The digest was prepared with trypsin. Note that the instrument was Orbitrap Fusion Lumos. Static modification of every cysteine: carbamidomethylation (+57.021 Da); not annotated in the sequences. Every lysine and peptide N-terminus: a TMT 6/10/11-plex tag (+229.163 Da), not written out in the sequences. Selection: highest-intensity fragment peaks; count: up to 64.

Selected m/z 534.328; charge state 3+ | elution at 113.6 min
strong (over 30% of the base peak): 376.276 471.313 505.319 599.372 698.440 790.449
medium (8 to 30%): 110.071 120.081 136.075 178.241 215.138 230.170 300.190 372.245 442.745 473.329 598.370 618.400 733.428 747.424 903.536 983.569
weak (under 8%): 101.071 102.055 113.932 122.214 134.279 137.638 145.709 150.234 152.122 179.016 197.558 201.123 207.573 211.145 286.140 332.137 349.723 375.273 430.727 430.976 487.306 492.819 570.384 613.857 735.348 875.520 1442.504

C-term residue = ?
Lysine (K).

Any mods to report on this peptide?
No, none.

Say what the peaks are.
immonium Q	101.071
immonium E	102.055
cleaved tag	230.170
LGD internal	286.140
b2	372.245
y1	376.276
b3	471.313
y2-H2O	487.306
y2	505.319
b4	599.372
y3	618.400
b5	698.440
y4	733.428
y5	790.449
y6	903.536
b8	983.569

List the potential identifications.
AAVQVLGDIEK
Probability: 0.99

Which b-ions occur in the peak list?
b2, b3, b4, b5 and b8.

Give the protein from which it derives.
Methylmalonyl-CoA mutase, mitochondrial (MMUT, A0ABI7YG47), residues 731 to 741.

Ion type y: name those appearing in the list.
y1, y2, y3, y4, y5 and y6.